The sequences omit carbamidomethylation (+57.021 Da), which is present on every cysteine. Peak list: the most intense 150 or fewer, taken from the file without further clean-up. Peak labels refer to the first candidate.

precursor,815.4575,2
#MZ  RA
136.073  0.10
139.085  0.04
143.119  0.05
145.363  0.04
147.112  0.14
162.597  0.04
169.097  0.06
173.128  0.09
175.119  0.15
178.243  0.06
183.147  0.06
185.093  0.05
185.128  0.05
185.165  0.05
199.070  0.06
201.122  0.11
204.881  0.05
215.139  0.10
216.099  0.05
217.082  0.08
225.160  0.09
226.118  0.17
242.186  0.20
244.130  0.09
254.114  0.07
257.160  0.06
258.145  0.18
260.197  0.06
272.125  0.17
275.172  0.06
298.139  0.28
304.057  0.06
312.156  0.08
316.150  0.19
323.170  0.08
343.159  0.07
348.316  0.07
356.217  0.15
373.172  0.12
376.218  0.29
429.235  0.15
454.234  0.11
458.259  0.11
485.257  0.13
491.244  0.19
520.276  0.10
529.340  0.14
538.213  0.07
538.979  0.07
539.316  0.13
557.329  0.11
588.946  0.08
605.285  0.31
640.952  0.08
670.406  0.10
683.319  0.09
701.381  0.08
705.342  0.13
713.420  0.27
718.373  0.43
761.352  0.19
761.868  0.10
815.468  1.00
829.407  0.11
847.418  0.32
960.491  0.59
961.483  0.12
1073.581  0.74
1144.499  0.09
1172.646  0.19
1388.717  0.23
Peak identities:
147.112  y1 +K
275.172  y2 +Q
376.218  y3 +T
491.244  y4 +D
605.285  y5 +N
718.373  y6 +L
847.418  y7 +E
960.491  y8 +L
1073.581  y9 +I
1172.646  y10 +V
1388.717  y12 +DT
242.186  b2 +LK
458.259  b4 +DT
557.329  b5 +V
670.406  b6 +I
257.160  y2-H2O
258.145  y2-NH3
829.407  y7-H2O
225.160  b2-NH3
539.316  b5-H2O
173.128  internal-TV-CO
199.070  internal-DT-H2O
201.122  internal-TV
217.082  internal-DT
244.130  internal-KD
298.139  internal-DTV-H2O
316.150  internal-DTV
343.159  internal-LND
356.217  internal-ILE
429.235  internal-DTVI
Plausible peptides:
1. LKDTVILELNDTQK 0.99
Modified residues: none
Elemental formula: C71H124N18O25
Calculated mass: 1628.8985 Da
Precursor mass error: +1.2 ppm
Bonds covered: 11 of 13
Source protein: Uncharacterized protein (g.23177, A0A1B6F2U8)
Protein positions: 142-155
Measured neutral mass: 1628.900 Da
Stretches of unproven order: L1-K2, D3-T4

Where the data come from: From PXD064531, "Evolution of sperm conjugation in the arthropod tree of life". Conditions of this sample: organism: Cuerna striata; material: spermatostyles (pooled from several males); extract: SDS-PAGE gel slice, in-gel tryptic digest; fraction: gel slice 2. The peptides come from proteins digested with trypsin. The instrument was Orbitrap Fusion Lumos.